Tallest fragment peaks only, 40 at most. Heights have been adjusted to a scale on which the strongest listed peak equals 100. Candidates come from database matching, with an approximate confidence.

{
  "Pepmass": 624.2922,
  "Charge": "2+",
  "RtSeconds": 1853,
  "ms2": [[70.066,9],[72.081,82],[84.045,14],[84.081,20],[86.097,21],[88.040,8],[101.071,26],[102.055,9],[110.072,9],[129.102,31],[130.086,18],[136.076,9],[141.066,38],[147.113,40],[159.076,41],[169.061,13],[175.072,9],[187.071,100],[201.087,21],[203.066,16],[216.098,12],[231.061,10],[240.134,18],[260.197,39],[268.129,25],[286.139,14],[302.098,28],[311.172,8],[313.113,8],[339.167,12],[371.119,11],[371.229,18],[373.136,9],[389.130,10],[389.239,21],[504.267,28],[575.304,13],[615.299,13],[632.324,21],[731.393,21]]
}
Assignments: 147.113 [y1 +K], 260.197 [y2 +L], 389.239 [y3 +E], 504.267 [y4 +D], 632.324 [y5 +Q], 731.393 [y6 +V], 187.071 [b2 +AD], 302.098 [b3 +D], 389.130 [b4 +S], 129.102 [y1-H2O], 130.086 [y1-NH3], 371.229 [y3-H2O], 615.299 [y5-NH3], 169.061 [b2-H2O], 371.119 [b4-H2O], 159.076 [a2], 175.072 [int(DS-CO)], 203.066 [int(DS)], 216.098 [int(SQ)], 231.061 [int(DD)], 373.136 [int(QDE)], 72.081 [Imm-V], 84.045 [Imm-E-H2O], 84.081 [Imm-K-NH3], 86.097 [Imm-L/I], 88.040 [Imm-D], 101.071 [Imm-Q], 102.055 [Imm-E]
Peptide: ADDSQVQDELK, probability 0.99
PTMs: none
Chemical formula: C50H82N14O23
Calculated mass: 1246.5677 Da
Bond coverage: 9 of 10
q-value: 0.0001
Precursor neutral mass: 1246.570 Da
Residues the ladder does not order: A1-D2

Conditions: Material from Fructobacillus tropaeoli was analysed. The sample: strain: CRL 2034; material: cell-free extract; medium: MRSf; time: 24 h growth; extract: size-exclusion chromatography selenium peak fraction, trypsin digest. enzyme=trypsin. The fragmentation method was HCD, and the measurements were made on Q Exactive HF.